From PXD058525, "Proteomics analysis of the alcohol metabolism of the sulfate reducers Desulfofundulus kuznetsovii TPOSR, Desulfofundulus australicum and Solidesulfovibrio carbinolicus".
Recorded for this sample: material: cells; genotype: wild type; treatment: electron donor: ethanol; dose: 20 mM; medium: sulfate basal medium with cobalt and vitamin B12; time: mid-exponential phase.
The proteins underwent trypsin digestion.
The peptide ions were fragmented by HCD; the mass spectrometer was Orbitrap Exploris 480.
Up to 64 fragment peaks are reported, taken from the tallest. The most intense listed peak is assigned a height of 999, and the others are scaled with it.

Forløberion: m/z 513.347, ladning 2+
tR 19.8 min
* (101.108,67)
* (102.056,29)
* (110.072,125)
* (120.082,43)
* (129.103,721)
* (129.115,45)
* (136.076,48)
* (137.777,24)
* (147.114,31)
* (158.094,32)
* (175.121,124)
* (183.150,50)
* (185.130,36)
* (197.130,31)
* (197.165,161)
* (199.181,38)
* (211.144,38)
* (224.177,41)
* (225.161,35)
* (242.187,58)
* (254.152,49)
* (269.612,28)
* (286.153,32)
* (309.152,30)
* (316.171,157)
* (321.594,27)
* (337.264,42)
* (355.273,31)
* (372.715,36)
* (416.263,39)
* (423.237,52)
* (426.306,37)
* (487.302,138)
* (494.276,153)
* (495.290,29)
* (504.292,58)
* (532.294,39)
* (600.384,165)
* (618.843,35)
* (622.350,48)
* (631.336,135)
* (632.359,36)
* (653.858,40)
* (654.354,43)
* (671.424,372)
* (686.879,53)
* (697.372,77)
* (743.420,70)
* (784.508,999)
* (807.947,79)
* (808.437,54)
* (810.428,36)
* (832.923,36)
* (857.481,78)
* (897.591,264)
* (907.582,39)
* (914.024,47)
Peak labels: y1 (175.12) | y3 (416.26) | y4 (487.30) | y5 (600.38) | y6 (671.42) | y7 (784.51) | y8 (897.59) | b2 (242.19) | b3 (355.27) | b4 (426.31) | y1-NH3 (158.09) | y2-NH3 (286.15) | b2-H2O (224.18) | b2-NH3 (225.16) | b3-H2O (337.26) | a1 (101.11) | internal LA (185.13) | imm R (129.12)
Proposed sequence: KILALAIQR
Conf.: 0.99
Modified residues: none
Cleavages seen: 7 of 8
Stretches of unproven order: I7-Q8